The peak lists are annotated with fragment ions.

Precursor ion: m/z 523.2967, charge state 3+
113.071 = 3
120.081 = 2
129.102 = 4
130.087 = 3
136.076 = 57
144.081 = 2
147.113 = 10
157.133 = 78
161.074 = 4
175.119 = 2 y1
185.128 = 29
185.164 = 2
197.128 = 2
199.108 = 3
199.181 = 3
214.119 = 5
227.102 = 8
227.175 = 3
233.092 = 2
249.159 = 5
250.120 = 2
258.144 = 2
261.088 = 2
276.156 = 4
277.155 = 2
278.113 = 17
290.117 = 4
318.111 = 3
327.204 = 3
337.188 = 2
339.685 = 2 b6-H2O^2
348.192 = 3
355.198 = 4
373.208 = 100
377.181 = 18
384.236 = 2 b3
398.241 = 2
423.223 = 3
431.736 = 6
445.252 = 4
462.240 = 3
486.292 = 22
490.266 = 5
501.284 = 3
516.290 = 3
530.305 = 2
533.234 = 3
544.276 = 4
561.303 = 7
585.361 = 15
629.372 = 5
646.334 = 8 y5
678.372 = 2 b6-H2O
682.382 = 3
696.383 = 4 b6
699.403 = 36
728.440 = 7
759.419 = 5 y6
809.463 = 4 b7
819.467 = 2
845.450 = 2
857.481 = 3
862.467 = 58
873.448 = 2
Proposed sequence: NRIPQSLILC[Carbamidomethyl]PTR
Estimated confidence: 90%
Other contenders: -
Intensity explained: 4% | Bond coverage: 5 of 12 | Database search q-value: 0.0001 | Measured neutral mass: 1566.868 Da
Further peaks fit a co-eluting peptide: ALYNVIPEK, charge 2, m/z 523.80; its peaks: y1 (147.113) | b2 (185.128) | y2 (276.156) | b3 (348.192) | y3 (373.208) | y4 (486.292) | b5 (561.303) | y5 (585.361) | y6 (699.403) | y7 (862.467)

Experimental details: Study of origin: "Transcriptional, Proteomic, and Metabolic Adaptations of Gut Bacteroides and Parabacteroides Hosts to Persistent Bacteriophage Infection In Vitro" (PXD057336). Pellets and lyophilized supernatants were lysed in SDS/TEAB, reduced with DTT, alkylated with IAA and trypsin-digested on S-Trap columns. 1D nanoLC-MS/MS ran on a 75 cm C18 column with a 140 min gradient on an Orbitrap Exploris 480, top-15 DDA. Cleavage enzyme: trypsin. Spectra from Orbitrap Exploris 480, fragmentation method HCD.